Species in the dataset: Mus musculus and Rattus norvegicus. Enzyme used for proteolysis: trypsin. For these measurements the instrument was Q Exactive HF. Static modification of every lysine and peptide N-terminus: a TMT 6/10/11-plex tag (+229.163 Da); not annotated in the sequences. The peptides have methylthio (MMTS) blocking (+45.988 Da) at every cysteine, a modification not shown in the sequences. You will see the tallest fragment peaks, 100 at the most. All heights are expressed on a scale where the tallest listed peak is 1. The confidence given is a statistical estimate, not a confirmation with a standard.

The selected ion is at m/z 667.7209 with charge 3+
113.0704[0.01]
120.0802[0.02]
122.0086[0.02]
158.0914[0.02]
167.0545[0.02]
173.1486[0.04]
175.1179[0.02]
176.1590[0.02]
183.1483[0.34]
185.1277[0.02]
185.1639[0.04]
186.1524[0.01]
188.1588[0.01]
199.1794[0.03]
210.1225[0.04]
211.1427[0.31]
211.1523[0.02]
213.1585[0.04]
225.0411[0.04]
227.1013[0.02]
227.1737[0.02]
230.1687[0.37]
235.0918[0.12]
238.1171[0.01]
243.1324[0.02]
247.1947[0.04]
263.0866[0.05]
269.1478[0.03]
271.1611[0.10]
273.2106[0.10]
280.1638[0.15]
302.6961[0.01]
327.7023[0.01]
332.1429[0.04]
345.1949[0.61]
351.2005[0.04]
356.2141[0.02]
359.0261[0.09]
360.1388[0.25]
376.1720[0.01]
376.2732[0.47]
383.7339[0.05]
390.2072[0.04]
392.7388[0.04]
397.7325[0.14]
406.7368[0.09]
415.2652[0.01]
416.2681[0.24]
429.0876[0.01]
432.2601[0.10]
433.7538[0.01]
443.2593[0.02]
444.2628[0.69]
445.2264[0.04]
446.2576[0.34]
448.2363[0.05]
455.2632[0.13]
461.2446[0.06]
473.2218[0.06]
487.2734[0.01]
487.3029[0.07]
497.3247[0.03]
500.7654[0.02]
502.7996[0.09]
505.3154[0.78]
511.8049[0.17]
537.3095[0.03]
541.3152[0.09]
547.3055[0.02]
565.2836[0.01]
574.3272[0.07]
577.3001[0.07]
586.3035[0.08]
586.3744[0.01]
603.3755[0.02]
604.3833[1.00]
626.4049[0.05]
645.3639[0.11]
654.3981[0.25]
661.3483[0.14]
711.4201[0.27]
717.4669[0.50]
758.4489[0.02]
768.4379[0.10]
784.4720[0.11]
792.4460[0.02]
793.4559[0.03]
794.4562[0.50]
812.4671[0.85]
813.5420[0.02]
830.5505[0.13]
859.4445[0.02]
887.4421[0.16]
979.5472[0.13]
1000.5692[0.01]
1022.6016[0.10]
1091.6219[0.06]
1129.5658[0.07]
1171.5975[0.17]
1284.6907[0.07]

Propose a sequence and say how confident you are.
{"DVPLGTPLCIIVEK": 0.99}

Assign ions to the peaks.
376.2732: y1+
505.3154: y2+
604.3833: y3+
302.6961: y3++
717.4669: y4+
830.5505: y5+
979.5472: y6+
345.1949: b1+
444.2628: b2+
541.3152: b3+
654.3981: b4+
711.4201: b5+
812.4671: b6+
1022.6016: b8+
1171.5975: b9+
1284.6907: b10+
487.3029: y2-H2O+
586.3744: y3-H2O+
794.4562: b6-H2O+
416.2681: a2+
626.4049: a4+
784.4720: a6+
183.1483: PL-CO internal
185.1639: IV-CO internal
199.1794: II-CO internal
211.1427: PL internal
213.1585: IV internal
227.1737: II internal
235.0918: LC-CO internal
263.0866: LC internal
360.1388: PLC internal
376.1720: LCI internal
473.2218: PLCI internal
586.3035: PLCII internal
230.1687: intact tag

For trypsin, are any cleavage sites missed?
The peptide contains none.

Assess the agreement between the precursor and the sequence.
The theoretical value, m/z 667.7225, yields a relative error of -2.4 ppm.

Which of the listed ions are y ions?
y1, y2, y3, y4, y5 and y6.

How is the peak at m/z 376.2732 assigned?
That's y1+ at m/z 376.2732, in other words the last residue (K), charge 1+.